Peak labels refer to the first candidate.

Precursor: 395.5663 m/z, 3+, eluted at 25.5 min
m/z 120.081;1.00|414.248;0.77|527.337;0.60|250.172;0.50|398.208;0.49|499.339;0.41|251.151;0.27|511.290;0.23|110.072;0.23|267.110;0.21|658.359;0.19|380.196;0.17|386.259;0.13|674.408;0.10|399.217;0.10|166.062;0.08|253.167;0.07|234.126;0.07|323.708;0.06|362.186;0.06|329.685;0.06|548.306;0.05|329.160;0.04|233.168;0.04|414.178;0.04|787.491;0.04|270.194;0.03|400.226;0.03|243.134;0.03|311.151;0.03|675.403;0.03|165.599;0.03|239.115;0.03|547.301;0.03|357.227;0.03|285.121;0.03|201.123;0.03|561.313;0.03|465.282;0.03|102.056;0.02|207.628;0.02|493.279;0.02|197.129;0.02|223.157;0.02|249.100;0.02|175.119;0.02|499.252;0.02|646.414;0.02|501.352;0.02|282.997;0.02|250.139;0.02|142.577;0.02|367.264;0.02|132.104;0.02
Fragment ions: 102.056 (E immonium); 110.072 (H immonium); 120.081 (F immonium); 132.104 (y1); 207.628 (b4 2+); 223.157 (int. IH-CO); 239.115 (int. HE-CO); 243.134 (y2-H2O); 249.100 (int. HE-H2O); 251.151 (int. IH); 253.167 (b2-NH3); 267.110 (int. HE); 270.194 (b2); 329.685 (y5 2+); 357.227 (b3); 380.196 (y3-H2O); 398.208 (y3); 414.248 (b4); 493.279 (y4-H2O); 499.339 (a5); 511.290 (y4); 527.337 (b5); 658.359 (y5); 674.408 (b6); 787.491 (b7)
Potential peptides:
* LRSGLFIHEI (confidence 99%)
Modified residues: none
Chemical formula: C55H89N15O14
Precursor mass error: +4.8 ppm
Share of listed intensity explained: 76%
Bond coverage: 7 of 9
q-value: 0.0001
From protein: HTH domain of SpoOJ/ParA/ParB/RepB protein (DEACI_0271, A0A8S0Y1M2)
Species: Acididesulfobacillus acetoxydans
Neutral mass: 1183.677 Da
Stretches of unproven order: L1-R2, H8-E9

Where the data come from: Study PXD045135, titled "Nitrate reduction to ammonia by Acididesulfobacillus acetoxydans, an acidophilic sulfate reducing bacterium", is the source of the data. The sample derives from Acididesulfobacillus acetoxydans. Recorded for this sample: strain: DSM 29876; material: cells; medium: anoxic basal medium with glycerol and yeast extract; time: mid-exponential phase; treatment: sulfate as electron acceptor (20 mM sulfate). Proteins were proteolysed with trypsin. How were the spectra acquired? On Orbitrap Exploris 480, using HCD.